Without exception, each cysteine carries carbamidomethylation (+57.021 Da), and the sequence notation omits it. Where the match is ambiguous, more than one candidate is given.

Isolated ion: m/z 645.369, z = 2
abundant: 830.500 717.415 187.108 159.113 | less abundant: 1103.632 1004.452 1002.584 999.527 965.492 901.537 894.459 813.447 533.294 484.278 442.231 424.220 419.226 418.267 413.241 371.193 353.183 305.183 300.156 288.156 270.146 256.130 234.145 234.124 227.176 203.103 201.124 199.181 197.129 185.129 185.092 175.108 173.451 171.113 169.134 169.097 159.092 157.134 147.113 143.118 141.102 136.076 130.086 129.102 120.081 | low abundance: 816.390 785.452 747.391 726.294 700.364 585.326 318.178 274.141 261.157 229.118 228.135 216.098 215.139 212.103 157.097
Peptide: SVTTAIALDIASK (confidence 0.99)
Molecular formula: C56H100N14O20
Theoretical neutral mass: 1288.7238 Da
Matched intensity: 64%
Protein: LrgB-like protein (lrgB, D5REK9)
Position in protein: 135-147
Organism: Fusobacterium nucleatum
Observed mass: 1288.723 Da
Order taken from the database: S1-V2, A7-L8
Marked peaks:
| m/z | ion |
|---|---|
| 147.11 | y1 |
| 234.15 | y2 |
| 305.18 | y3 |
| 418.27 | y4 |
| 533.29 | y5 |
| 717.42 | y7 |
| 830.50 | y8 |
| 901.54 | y9 |
| 1002.58 | y10 |
| 1103.63 | y11 |
| 187.11 | b2 |
| 288.16 | b3 |
| 129.10 | y1-H2O |
| 130.09 | y1-NH3 |
| 169.10 | b2-H2O |
| 270.15 | b3-H2O |
| 371.19 | b4-H2O |
| 442.23 | b5-H2O |
| 159.11 | a2 |
| 157.13 | internal-AI-CO |
| 175.11 | internal-TT-CO |
| 185.09 | internal-TT-H2O |
| 185.13 | internal-AI |
| 201.12 | internal-VT |
| 203.10 | internal-TT |
| 229.12 | internal-LD |
| 256.13 | internal-TTA-H2O |
| 274.14 | internal-TTA |
| 300.16 | internal-ALD |
| 413.24 | internal-IALD |

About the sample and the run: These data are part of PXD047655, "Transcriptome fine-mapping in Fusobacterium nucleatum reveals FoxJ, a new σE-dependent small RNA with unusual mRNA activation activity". The sample originates from Fusobacterium nucleatum subsp. nucleatum ATCC 23726. Sample details: strain: ATCC 23726; material: cells; genome: NZ_CP028109.1. Digestion protease: trypsin. Spectra from Orbitrap Fusion, fragmentation method HCD.